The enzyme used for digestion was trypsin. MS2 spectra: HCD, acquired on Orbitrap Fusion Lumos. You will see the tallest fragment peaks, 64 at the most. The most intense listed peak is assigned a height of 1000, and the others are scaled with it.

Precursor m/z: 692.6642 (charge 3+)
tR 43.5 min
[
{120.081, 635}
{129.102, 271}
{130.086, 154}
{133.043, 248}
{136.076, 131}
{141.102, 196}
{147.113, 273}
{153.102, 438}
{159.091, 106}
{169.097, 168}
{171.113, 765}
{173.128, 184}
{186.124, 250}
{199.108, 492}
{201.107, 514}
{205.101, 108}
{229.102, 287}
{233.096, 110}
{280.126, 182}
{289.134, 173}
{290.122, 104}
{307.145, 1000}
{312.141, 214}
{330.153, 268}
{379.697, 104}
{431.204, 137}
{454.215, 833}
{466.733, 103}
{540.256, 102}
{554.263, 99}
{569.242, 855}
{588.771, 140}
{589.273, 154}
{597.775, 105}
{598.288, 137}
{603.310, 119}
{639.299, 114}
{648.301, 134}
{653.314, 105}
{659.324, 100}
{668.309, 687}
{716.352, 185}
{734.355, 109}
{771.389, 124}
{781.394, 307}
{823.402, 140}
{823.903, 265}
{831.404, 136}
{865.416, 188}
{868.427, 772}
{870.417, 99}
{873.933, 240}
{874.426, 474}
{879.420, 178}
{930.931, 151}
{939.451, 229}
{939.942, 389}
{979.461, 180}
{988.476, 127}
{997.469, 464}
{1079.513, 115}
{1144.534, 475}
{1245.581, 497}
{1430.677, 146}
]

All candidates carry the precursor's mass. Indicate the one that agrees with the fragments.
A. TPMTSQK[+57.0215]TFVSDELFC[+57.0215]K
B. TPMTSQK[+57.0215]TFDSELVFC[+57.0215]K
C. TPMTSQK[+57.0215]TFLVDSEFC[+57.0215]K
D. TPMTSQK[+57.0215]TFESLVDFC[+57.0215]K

Choice D (TPMTSQK[+57.0215]TFESLVDFC[+57.0215]K). Matched ions (b and y): 17 for A, 18 for B, 17 for C and 22 for D.

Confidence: fairly high
What each peak is:
mz,ion
147.113,y1
307.145,y2
454.215,y3
569.242,y4
668.309,y5
781.394,y6
868.427,y7
997.469,y8
1144.534,y9
1245.581,y10
1430.677,y11
823.402,y13(2+)
873.933,y14(2+)
939.451,y15(2+)
199.108,b2
330.153,b3
431.204,b4
831.404,b7
466.733,b8(2+)
1079.513,b9
540.256,b9(2+)
648.301,b11(2+)
129.102,y1-H2O
130.086,y1-NH3
289.134,y2-H2O
290.122,y2-NH3
979.461,y8-H2O
865.416,y14-NH3(2+)
930.931,y15-NH3(2+)
312.141,b3-H2O
639.299,b11-H2O(2+)
171.113,a2
201.107,internal-PM-CO
205.101,internal-MT-CO
229.102,internal-PM
233.096,internal-MT
120.081,imm. F
133.043,imm. C(cam)
823.903,y13(2+)+i